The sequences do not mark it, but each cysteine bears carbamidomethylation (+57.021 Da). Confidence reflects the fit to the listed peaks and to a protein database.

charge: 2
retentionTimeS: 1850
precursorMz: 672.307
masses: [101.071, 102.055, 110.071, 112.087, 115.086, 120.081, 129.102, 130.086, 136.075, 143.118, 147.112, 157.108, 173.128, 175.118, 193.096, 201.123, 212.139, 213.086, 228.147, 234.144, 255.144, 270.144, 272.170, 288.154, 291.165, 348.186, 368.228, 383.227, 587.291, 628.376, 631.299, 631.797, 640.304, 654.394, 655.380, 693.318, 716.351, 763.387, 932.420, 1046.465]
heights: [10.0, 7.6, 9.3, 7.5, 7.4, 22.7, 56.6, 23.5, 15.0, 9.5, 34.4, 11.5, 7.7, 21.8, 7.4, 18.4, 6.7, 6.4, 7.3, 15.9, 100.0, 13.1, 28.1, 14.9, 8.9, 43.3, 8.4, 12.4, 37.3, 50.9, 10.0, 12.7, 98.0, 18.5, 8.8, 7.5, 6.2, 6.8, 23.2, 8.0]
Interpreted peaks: 112.087 = imm(R-NH3), 120.081 = imm(F), 129.102 = y1-H2O, 130.086 = y1-NH3, 147.112 = y1, 228.147 = b2, 234.144 = y2, 291.165 = y3, 348.186 = y4, 587.291 = b5, 640.304 = precursor-CH4SO^2+, 693.318 = y7-CH4SO, 932.420 = b8-CH4SO, 1046.465 = b10-CH4SO
Hits:
* RAPFDM[+15.9949]FDGGSK [high]
Modifications: oxidation on M6
Molecular formula: C58H86N16O19S
Calculated mass: 1342.5976 Da
Bond coverage: 6 of 11
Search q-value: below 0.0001
Source protein: Histidine kinase/HSP90-like ATPase domain-containing protein (PHATRDRAFT_55230, B7GES3)
Location: 322-333
Residues the ladder does not order: R1-A2, P3-D5, M6-D8

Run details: The sample is from Phaeodactylum tricornutum. Sample details: material: cells. Cleavage enzyme: trypsin. Recorded on Q Exactive Plus.